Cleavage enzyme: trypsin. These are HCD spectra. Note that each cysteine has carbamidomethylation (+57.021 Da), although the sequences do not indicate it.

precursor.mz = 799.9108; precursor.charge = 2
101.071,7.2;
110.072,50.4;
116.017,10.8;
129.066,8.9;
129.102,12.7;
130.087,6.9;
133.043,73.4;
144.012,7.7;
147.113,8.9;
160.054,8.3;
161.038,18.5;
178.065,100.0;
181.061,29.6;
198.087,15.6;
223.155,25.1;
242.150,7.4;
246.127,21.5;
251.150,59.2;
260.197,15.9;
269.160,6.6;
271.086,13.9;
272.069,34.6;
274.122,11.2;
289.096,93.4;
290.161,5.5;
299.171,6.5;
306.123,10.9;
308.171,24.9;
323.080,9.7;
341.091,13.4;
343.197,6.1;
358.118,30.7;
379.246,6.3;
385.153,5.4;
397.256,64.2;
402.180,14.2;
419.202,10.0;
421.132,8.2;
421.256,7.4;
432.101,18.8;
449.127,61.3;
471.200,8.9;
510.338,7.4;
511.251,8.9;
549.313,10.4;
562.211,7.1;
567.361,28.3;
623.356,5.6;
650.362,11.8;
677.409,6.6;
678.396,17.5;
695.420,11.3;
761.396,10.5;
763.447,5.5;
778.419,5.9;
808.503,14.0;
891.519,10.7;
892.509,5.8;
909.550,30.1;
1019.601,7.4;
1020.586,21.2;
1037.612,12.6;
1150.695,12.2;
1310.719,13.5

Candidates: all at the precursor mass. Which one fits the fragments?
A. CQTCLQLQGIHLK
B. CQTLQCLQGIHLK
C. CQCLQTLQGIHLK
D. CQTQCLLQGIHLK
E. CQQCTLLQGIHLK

C - CQCLQTLQGIHLK. The b and y ions that match come to 9 for A, 9 for B, 14 for C, 9 for D and 9 for E.

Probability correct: 99%
Ions assigned: [(101.071, "imm. Q"), (110.072, "imm. H"), (129.102, "y1-H2O"), (130.087, "y1-NH3"), (133.043, "a1"), (147.113, "y1"), (223.155, "internal IH-CO"), (242.150, "internal LQ"), (246.127, "internal CL-CO"), (251.150, "internal IH"), (260.197, "y2"), (271.086, "b2-H2O"), (272.069, "b2-NH3"), (274.122, "internal CL"), (289.096, "b2"), (299.171, "internal LQG"), (308.171, "internal GIH"), (343.197, "internal LQT"), (379.246, "y3-H2O"), (397.256, "y3"), (402.180, "internal QCL"), (421.132, "a3"), (421.256, "internal GIHL"), (432.101, "b3-NH3"), (449.127, "b3"), (510.338, "y4"), (562.211, "b4"), (567.361, "y5"), (678.396, "y6-NH3"), (695.420, "y6"), (808.503, "y7"), (909.550, "y8"), (1019.601, "y9-H2O"), (1020.586, "y9-NH3"), (1037.612, "y9"), (1150.695, "y10"), (1310.719, "y11")]